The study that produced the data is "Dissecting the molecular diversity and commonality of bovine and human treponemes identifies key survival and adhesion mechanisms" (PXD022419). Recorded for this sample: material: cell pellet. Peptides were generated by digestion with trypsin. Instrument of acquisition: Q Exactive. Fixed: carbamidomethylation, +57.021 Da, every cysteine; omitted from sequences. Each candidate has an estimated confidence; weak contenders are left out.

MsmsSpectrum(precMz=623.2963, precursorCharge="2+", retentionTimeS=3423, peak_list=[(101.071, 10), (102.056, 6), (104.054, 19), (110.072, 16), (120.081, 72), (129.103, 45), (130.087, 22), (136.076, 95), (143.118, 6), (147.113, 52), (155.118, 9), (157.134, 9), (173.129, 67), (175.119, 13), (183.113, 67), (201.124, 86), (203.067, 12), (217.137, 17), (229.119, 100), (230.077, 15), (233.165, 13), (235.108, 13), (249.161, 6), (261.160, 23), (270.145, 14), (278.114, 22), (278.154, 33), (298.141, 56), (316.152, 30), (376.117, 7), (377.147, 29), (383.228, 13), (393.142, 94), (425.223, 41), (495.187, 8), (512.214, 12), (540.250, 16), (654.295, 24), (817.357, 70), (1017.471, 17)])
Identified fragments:
  104.054 immonium M
  120.081 immonium F
  129.103 y1-H2O
  130.087 y1-NH3
  136.076 immonium Y
  147.113 y1
  201.124 a2
  203.067 internal DS
  229.119 b2
  230.077 internal ND
  278.114 internal YN
  278.154 y2
  298.141 b3-H2O
  316.152 b3
  377.147 internal NDF
  393.142 internal YND
  425.223 y3
  540.250 y4
  654.295 y5
  817.357 y6
  1017.471 y8
Matches:
  LDSIYNDFMK - confident
Formula: C56H84N12O18S; From protein: Uncharacterized protein (HMPREF9195_00429, A0AA87NTM1); Position in protein: 78-87; Measured neutral mass: 1244.578 Da; Residues the ladder does not order: L1-D2